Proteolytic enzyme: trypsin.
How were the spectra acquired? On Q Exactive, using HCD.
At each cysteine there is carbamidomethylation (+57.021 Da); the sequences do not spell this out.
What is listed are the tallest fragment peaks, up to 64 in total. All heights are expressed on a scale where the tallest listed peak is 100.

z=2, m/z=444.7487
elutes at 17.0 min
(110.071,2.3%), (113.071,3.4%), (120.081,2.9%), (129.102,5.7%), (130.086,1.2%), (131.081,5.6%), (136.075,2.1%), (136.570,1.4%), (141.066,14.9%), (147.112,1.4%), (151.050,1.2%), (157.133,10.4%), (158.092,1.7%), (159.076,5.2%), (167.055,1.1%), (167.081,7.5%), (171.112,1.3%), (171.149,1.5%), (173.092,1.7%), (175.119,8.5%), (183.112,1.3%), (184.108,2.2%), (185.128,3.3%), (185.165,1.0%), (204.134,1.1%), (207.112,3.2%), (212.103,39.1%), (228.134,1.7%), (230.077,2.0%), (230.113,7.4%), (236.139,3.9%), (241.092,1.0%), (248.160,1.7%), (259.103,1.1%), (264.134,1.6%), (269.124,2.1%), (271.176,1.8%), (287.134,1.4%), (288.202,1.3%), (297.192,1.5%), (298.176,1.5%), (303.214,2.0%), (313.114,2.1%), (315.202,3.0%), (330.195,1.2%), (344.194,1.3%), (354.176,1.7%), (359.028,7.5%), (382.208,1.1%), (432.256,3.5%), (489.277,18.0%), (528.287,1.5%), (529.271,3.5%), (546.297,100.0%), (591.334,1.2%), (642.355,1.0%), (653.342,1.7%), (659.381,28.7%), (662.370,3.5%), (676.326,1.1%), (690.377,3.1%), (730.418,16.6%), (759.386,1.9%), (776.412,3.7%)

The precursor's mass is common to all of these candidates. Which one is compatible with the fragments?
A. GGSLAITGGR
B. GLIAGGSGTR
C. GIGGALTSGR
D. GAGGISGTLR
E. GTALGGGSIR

GTALGGGSIR, listed as E. Counting the matched b and y ions gives 1 for A, 2 for B, 3 for C, 2 for D and 10 for E.

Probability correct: 0.99
Peak assignments: 131.081 = a2, 141.066 = b2-H2O, 157.133 = int. AL-CO, 158.092 = y1-NH3, 159.076 = b2, 171.112 = int. LG, 173.092 = int. TA, 175.119 = y1, 185.128 = int. AL, 212.103 = b3-H2O, 228.134 = int. LGG, 230.113 = b3, 236.139 = y5-H2O++, 259.103 = int. GGGS, 271.176 = y2-NH3, 288.202 = y2, 330.195 = y7++, 382.208 = b5-H2O, 432.256 = y4, 489.277 = y5, 528.287 = y6-H2O, 529.271 = y6-NH3, 546.297 = y6, 642.355 = y7-NH3, 659.381 = y7, 730.418 = y8